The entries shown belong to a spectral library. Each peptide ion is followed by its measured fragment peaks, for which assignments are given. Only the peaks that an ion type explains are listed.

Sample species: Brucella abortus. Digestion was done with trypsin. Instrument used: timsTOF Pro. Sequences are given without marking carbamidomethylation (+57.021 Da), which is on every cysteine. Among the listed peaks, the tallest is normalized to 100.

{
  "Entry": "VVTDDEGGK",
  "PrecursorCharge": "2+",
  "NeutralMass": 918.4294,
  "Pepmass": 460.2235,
  "ions": [
  {"mz": 721.300, "intensity": 100, "ion": "y7"},
  {"mz": 505.228, "intensity": 29, "ion": "y5"},
  {"mz": 620.250, "intensity": 17, "ion": "y6"},
  {"mz": 372.189, "intensity": 15, "ion": "y4-H2O"},
  {"mz": 390.193, "intensity": 9, "ion": "y4"},
  {"mz": 820.378, "intensity": 9, "ion": "y8"},
  {"mz": 487.220, "intensity": 6, "ion": "y5-H2O"},
  {"mz": 703.290, "intensity": 5, "ion": "y7-H2O"},
  {"mz": 417.126, "intensity": 4, "ion": "int(DDEG)"},
  {"mz": 332.110, "intensity": 4, "ion": "int(TDD)"}
]
}
ID confidence: almost certain, 99%